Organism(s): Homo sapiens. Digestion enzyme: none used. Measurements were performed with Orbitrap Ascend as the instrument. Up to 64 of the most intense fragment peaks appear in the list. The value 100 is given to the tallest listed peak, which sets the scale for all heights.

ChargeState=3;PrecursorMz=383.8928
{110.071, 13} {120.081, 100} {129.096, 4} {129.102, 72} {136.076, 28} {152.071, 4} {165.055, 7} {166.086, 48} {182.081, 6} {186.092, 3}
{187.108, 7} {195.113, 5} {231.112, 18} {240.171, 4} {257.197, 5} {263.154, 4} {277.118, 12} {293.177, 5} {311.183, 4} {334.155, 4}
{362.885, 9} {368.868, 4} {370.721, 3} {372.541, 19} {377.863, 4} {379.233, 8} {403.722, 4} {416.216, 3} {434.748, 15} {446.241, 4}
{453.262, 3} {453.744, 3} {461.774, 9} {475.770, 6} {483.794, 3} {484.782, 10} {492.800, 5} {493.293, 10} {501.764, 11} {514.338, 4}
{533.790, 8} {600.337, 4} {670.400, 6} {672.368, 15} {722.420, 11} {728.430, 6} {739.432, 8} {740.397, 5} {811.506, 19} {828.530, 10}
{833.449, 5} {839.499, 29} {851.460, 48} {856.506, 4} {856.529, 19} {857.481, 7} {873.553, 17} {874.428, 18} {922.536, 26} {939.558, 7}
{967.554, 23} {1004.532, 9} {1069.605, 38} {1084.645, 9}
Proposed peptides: {"KKKEKDVQF": "99%"}
PTMs: none
Monoisotopic mass: 1148.6554 Da
Bonds covered: 5 of 8
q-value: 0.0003
Protein match: Transmembrane 9 superfamily member 4 (TM9SF4, Q92544)
Residues: 155-163
Observed mass: 1148.657 Da
Explained peaks: 120.081 -> Imm-F, 129.102 -> b2(2+), 166.086 -> y1, 240.171 -> b2-NH3, 257.197 -> b2, 277.118 -> y2-NH3, 370.721 -> b6-NH3(2+), 379.233 -> b6(2+), 483.794 -> b8-H2O(2+), 492.800 -> b8(2+), 514.338 -> b4, 828.530 -> a7, 839.499 -> b7-NH3, 856.529 -> b7, 967.554 -> b8-NH3, 1004.532 -> y8-NH3